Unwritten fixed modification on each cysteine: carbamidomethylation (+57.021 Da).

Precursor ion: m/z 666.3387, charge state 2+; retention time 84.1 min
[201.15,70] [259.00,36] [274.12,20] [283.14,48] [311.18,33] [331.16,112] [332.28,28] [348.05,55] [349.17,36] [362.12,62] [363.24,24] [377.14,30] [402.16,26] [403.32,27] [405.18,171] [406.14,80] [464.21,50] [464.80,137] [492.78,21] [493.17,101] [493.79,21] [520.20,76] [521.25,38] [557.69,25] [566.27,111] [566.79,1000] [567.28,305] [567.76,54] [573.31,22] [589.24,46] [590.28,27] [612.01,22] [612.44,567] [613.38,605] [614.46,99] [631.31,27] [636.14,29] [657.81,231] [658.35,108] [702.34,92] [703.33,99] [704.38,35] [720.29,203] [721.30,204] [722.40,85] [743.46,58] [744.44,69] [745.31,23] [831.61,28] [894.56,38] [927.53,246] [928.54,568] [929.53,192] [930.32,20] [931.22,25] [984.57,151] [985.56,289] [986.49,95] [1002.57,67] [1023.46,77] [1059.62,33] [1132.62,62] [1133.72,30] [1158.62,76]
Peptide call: AEFGPSMPLAGVR 99%
Mods: none; Chemical formula: C59H94N16O17S; Theoretical neutral mass: 1330.6704 Da; Mass error: -5.6 ppm; Bond coverage: 8 of 12; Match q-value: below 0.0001
Peak assignments: 201.15 [b2], 274.12 [y2], 331.16 [y3], 348.05 [b3], 377.14 [a4], 402.16 [y4], 405.18 [b4], 493.17 [y10 2+], 566.79 [y11 2+], 589.24 [b6], 612.44 [y6], 702.34 [b7-H2O], 703.33 [b7-NH3], 704.38 [b7-NH3 iso1], 720.29 [b7], 743.46 [y7], 927.53 [y9], 984.57 [y10]

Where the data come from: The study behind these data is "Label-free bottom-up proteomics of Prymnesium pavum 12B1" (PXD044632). Species sampled: Prymnesium parvum. The sample: strain: 12B1; material: lyophilized cell pellet; extract: tryptic peptides (urea/SDS lysate). Proteolytic enzyme: trypsin. The spectra come from Orbitrap Fusion, and fragmentation was by CID. MS2 resolution: low (0.5 m/z tolerance).